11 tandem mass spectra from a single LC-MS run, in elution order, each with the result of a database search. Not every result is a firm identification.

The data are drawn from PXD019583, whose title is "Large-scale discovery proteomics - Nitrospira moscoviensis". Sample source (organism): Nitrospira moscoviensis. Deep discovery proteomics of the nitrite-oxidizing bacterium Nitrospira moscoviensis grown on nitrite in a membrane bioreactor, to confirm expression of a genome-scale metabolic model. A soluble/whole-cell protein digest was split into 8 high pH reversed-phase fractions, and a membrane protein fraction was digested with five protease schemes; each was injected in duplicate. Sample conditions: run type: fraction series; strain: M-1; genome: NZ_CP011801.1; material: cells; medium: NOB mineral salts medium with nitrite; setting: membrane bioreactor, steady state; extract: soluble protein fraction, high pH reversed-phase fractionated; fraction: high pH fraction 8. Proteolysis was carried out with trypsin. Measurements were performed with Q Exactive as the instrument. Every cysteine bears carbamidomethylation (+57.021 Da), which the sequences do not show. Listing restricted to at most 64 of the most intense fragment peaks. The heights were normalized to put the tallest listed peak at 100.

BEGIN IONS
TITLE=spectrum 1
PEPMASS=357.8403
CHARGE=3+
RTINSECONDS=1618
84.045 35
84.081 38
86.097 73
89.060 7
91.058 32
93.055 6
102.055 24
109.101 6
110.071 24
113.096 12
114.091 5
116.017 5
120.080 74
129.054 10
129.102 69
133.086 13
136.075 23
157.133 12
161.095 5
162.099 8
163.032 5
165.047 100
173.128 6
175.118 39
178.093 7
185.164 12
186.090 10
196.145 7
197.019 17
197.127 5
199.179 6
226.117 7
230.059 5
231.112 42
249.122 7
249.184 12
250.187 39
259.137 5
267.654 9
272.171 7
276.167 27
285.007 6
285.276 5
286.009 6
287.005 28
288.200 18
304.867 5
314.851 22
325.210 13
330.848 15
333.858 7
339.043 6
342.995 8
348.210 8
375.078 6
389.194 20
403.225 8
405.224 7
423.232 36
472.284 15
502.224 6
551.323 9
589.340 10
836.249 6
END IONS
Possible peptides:
#1 EFEDKFTR | 75%
#2 something else | 25%
Ion assignments:
imm(E-H2O) 84.045
imm(K-NH3) 84.081
a1 102.055
imm(F) 120.080
y1 175.118
a2 249.122
y2-NH3 259.137
y4-NH3^2 267.654
y2 276.167
y6-H2O^2 389.194
y3-H2O 405.224
y3 423.232
y4 551.323

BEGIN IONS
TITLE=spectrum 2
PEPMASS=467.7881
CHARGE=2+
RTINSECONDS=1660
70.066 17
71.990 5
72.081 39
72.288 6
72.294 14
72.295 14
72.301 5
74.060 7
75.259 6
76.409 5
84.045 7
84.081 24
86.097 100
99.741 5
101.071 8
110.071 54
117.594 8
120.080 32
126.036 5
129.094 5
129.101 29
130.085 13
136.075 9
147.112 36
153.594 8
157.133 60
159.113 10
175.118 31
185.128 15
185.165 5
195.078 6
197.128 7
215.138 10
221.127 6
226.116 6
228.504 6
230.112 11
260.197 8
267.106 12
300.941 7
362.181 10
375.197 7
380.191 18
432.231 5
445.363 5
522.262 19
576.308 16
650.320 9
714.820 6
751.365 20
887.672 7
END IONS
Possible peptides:
#1 HELPVVIK | 70%
#2 something else | 30%
Ion assignments:
imm(P) 70.066
imm(V) 72.081
imm(E-H2O) 84.045
imm(K-NH3) 84.081
imm(L/I) 86.097
imm(H) 110.071
y1-H2O 129.101
y1-NH3 130.085
y1 147.112
internal-PV 197.128
y2 260.197
b2 267.106
b3-H2O 362.181
b3 380.191
b5 576.308
Another precursor seems to contribute: AITQFAER (2+), giving y1 175.118, b2 185.128, y3 375.197, y4 522.262, y5 650.320, y6 751.365

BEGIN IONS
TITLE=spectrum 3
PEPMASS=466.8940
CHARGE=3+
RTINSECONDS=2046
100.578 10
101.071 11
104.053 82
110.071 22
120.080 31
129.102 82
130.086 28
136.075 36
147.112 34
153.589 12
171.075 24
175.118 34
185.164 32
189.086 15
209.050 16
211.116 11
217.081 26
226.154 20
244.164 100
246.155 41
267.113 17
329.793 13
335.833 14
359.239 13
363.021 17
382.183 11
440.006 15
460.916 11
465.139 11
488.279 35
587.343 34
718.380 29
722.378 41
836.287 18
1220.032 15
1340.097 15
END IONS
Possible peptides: unknown

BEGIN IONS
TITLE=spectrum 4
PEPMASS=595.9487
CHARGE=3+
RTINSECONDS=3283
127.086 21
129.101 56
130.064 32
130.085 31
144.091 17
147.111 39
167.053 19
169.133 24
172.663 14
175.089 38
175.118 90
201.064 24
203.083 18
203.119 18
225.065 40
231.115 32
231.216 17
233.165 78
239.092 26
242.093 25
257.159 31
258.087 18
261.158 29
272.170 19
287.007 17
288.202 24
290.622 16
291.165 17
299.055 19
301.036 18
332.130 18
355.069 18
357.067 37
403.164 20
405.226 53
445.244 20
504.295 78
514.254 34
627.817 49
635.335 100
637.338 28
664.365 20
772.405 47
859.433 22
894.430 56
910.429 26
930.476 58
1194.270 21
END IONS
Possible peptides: no peptide assigned

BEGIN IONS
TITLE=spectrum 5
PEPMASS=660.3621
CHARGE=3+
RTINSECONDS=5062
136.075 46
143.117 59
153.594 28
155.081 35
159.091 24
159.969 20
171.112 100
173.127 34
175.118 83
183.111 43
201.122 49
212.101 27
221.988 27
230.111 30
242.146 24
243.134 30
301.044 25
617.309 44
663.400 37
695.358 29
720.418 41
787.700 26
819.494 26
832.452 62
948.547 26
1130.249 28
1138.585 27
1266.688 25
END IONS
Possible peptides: no peptide assigned

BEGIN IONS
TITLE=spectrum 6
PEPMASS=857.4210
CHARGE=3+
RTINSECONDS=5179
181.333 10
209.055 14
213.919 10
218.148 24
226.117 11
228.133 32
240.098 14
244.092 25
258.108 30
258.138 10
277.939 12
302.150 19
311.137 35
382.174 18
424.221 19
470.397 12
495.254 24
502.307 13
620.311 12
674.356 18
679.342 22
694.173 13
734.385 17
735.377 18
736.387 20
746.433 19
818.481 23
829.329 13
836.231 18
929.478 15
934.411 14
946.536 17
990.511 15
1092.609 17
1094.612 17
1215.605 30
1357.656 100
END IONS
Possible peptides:
#1 GGEQAYAYFLIPDEGALTGDAQKR | 60%
#2 something else | 40%
Ion assignments:
internal-EGA-H2O 240.098
b3 244.092
internal-EGA 258.108
internal-AYF 382.174
internal-YFL 424.221
internal-AYFL 495.254
y4 502.307
y6 674.356
y13^2 679.342
y13 1357.656

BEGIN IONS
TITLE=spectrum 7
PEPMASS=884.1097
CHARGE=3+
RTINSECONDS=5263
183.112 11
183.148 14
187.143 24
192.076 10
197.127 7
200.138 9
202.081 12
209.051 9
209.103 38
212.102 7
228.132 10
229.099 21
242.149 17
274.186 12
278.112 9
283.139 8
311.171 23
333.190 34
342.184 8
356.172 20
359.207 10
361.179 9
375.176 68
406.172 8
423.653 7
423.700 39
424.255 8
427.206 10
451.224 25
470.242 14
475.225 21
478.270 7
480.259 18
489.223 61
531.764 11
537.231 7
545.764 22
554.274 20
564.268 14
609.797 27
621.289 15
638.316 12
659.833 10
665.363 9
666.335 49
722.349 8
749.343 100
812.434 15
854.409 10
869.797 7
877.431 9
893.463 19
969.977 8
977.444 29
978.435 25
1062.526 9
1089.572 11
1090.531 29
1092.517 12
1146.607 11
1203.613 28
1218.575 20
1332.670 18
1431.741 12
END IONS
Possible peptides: not identified
Part of the spectrum fits: AHFAHGQPMLQVEGGPVNIWFWK (3+), giving b2 209.103, y2 333.190, b3 356.172, b4 427.206, y3 480.259, b5 564.268, b6 621.289, y4 666.335, b7 749.343, y6 893.463, b9 977.444, b10 1090.531, y9 1146.607, y11 1332.670, y12 1431.741

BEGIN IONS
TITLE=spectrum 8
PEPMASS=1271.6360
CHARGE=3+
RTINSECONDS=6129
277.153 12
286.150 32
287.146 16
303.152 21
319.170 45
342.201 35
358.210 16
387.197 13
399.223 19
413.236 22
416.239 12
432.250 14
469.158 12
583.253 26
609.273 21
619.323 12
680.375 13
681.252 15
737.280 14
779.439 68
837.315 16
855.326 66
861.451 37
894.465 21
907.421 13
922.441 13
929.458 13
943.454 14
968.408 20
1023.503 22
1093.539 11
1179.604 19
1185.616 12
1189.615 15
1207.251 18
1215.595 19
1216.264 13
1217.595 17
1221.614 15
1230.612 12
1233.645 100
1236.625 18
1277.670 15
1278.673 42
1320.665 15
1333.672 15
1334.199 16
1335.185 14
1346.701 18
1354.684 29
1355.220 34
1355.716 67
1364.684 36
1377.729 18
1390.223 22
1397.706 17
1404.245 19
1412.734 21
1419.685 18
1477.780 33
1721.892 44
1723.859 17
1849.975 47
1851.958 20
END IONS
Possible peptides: unassigned

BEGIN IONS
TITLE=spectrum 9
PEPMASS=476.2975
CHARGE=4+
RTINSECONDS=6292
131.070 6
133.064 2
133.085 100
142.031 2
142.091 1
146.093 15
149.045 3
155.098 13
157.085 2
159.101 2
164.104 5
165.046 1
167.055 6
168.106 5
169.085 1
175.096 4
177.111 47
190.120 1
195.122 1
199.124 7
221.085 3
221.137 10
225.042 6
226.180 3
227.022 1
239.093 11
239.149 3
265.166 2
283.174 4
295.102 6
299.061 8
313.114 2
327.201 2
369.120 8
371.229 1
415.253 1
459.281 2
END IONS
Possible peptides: no peptide assigned

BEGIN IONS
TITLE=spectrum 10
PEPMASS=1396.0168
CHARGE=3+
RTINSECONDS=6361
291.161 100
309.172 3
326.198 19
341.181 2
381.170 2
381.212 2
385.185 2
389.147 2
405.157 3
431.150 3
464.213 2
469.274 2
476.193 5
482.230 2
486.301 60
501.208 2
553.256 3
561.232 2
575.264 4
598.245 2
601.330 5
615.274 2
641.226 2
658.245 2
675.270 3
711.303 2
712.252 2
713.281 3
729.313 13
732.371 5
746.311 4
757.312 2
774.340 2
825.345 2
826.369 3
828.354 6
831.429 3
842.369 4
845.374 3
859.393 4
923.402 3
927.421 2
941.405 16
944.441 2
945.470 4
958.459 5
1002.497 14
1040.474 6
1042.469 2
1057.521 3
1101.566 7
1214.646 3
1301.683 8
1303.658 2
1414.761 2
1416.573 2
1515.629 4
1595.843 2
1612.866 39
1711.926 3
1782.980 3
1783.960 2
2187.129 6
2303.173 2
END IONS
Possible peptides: no peptide assigned

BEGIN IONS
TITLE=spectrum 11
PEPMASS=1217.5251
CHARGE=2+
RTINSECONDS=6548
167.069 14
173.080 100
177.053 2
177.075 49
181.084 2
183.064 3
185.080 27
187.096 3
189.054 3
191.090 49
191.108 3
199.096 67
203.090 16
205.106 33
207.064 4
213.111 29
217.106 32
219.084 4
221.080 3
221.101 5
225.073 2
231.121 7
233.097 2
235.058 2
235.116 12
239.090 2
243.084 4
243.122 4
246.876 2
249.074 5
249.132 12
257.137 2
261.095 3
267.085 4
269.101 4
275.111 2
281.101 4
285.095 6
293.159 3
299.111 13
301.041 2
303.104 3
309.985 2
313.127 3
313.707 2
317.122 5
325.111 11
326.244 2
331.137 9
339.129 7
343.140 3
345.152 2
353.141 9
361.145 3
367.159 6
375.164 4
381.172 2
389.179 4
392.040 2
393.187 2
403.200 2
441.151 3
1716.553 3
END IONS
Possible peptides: not identified